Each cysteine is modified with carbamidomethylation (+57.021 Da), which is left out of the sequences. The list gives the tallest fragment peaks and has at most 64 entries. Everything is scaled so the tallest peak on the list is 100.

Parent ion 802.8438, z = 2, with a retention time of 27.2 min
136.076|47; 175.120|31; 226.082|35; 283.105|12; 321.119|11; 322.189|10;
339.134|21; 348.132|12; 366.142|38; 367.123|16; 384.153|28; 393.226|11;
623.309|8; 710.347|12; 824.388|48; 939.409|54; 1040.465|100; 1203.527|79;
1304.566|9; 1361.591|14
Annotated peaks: 136.076 = imm. Y; 175.120 = y1; 226.082 = b2-H2O; 283.105 = b3-H2O; 322.189 = y2; 384.153 = b4-H2O; 393.226 = y3; 623.309 = y5; 710.347 = y6; 824.388 = y7; 939.409 = y8; 1040.465 = y9; 1203.527 = y10; 1304.566 = y11; 1361.591 = y12
Candidates:
1. ENGTYTDNSTEAFR, probability 99%
Formula: C66H97N19O28
Calculated mass: 1603.6750 Da
Intensity explained: 84%
Precursor neutral mass: 1603.673 Da
Stretches of unproven order: E1-N2, T10-E11

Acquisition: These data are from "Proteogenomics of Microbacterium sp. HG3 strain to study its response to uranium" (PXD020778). The sample was prepared from Microbacterium sp. Experimental condition: strain: HG3. The digesting enzyme was trypsin. The instrument in this experiment was Q Exactive HF.